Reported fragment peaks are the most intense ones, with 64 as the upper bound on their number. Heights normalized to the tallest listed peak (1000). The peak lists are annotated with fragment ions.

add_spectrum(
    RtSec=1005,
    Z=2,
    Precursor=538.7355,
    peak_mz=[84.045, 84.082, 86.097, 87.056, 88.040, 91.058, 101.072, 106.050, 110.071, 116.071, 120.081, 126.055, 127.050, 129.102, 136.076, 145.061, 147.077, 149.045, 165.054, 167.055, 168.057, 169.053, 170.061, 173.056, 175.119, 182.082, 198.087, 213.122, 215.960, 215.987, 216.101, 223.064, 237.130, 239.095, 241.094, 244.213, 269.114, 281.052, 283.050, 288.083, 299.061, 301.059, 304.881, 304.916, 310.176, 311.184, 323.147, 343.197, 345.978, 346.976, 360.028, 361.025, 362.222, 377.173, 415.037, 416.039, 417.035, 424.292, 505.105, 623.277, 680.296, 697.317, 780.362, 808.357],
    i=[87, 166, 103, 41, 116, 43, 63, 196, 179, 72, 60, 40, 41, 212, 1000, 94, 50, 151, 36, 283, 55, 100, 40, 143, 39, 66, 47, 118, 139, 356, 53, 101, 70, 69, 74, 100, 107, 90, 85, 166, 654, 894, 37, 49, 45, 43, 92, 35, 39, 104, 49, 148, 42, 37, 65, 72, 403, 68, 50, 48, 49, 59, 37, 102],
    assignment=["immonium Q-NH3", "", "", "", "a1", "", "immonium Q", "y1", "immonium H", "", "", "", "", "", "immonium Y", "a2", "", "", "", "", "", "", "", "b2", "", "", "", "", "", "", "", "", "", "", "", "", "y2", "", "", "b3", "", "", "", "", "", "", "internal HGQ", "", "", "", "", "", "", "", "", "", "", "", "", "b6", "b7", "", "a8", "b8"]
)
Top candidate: DGDVVHGQYS, probability 99%
PTMs: none | Bond coverage: 6 of 9 | Precursor neutral mass: 1075.456 Da | Order taken from the database: D1-G2, V4-H6

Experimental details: Organism: Hermetia illucens. Experimental condition: material: whole larvae; time: fifth-instar larvae, 24 h after challenge; treatment: untreated control; extract: 8 M urea lysate, ultrafiltration filtrate (peptides). The peptides under study were measured in the absence of a protease digestion step. Run on Q Exactive HF-X, fragmented with HCD.